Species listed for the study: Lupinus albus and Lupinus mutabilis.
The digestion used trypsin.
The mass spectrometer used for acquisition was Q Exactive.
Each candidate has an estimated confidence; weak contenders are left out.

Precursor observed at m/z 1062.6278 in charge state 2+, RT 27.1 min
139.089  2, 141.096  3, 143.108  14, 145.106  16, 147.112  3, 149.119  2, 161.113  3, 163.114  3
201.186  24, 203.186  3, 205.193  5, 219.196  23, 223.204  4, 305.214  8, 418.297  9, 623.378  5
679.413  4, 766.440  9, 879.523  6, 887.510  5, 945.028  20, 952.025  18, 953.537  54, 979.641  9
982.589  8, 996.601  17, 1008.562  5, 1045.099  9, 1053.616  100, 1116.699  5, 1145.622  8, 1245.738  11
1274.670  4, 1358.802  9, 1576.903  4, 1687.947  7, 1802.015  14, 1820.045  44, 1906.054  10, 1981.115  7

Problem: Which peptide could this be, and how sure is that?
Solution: (+304.21)-LK(+304.21)EHELSNK(+304.21)N
Estimated confidence: very strong, 99%

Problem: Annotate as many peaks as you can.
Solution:
m/z 305.214: tag ion
m/z 418.297: b1
m/z 623.378: b5^2
m/z 679.413: y3
m/z 766.440: y4
m/z 879.523: y5
m/z 979.641: b3
m/z 996.601: b9^2
m/z 1008.562: y6
m/z 1053.616: prec-H2O^2
m/z 1116.699: b4
m/z 1145.622: y7
m/z 1245.738: b5
m/z 1274.670: y8
m/z 1358.802: b6

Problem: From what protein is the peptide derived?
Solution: Putative methionine gamma-lyase (Lalb_Chr02g0149571, A0A6A4QZE4, Lupinus albus), residues 355 to 364.

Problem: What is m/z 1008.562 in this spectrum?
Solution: Peak at m/z 1008.562, assigned y6: the last 6 residues (ELSNKN), charge 1+.